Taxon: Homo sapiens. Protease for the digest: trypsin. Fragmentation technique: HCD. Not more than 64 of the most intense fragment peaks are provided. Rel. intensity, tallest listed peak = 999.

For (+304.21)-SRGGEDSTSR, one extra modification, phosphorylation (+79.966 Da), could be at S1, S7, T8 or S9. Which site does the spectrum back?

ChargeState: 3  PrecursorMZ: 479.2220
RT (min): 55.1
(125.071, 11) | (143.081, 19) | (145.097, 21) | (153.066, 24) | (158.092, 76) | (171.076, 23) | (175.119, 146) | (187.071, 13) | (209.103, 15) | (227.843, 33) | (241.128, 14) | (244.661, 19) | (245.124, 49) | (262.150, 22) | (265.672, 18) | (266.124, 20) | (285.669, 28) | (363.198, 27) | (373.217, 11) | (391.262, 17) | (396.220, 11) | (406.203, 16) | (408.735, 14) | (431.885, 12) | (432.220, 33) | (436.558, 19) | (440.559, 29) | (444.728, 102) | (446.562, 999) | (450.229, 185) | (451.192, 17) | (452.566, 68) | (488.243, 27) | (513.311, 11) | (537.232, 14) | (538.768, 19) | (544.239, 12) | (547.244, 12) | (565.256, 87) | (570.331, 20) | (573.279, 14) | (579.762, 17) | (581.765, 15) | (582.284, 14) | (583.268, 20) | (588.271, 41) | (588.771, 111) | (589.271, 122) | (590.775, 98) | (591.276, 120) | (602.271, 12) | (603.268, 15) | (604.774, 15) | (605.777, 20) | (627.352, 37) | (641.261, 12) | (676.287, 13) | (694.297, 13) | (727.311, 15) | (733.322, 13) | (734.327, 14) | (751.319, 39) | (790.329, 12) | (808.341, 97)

Take y4 at 450.229, y5 at 565.256 and y8 at 808.341: this evidence fits S1 and not S7. y4 at 450.229, y5 at 565.256 and y8 at 808.341 can be explained by S1 but not by T8. The site that agrees with y4 at 450.229, y5 at 565.256 and y8 at 808.341 is S1 and not S9. Result: site S1, (+304.21)-S(+79.97)RGGEDSTSR.

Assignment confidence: confident
Fragment ions:
| m/z | ion |
|---|---|
| 158.092 | y1-NH3 |
| 175.119 | y1 |
| 187.071 | GE internal |
| 245.124 | y2-NH3 |
| 262.150 | y2 |
| 265.672 | b2-H3PO4++ |
| 363.198 | y3 |
| 432.220 | y4-H2O |
| 444.728 | b6-H3PO4++ |
| 446.562 | precursor-H3PO4+++ |
| 450.229 | y4 |
| 488.243 | b7-H3PO4++ |
| 537.232 | b7++ |
| 538.768 | b8-H3PO4++ |
| 547.244 | y5-H2O |
| 565.256 | y5 |
| 582.284 | b9-H3PO4++ |
| 676.287 | y6-H2O |
| 694.297 | y6 |
| 751.319 | y7 |
| 790.329 | y8-H2O |
| 808.341 | y8 |